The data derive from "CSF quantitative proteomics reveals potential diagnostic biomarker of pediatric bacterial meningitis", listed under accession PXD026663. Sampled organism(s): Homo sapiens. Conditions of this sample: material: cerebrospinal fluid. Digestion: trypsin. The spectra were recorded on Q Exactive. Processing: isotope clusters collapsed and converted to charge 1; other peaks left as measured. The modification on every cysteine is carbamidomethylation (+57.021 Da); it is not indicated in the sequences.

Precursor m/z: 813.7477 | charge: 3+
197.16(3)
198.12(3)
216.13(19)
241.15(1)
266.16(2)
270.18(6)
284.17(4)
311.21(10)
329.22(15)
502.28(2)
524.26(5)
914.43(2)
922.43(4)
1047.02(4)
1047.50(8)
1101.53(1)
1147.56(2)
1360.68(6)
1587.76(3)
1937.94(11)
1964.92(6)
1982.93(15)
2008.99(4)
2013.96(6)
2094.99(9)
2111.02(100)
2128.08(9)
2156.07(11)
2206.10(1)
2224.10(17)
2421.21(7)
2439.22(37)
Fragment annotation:
284.17 y2
502.28 y4
1101.53 y9
922.43 y16²⁺
2013.96 y18
2111.02 y19
2224.10 y20
216.13 b2
329.22 b3
1937.94 b18
2008.99 b19
2156.07 b20
266.16 y2-H2O
1047.02 y19-H2O²⁺
1047.50 y19-NH3²⁺
2206.10 y20-H2O
198.12 b2-H2O
311.21 b3-H2O
2128.08 a20
2439.22 p
270.18 internal GIV
Likeliest peptide: SKLPGIVAEGRDDLYVSDAFHK with a sodium ion in place of a proton (+21.982 Da); the site is not settled (40%)
Observed mass: 2438.221 Da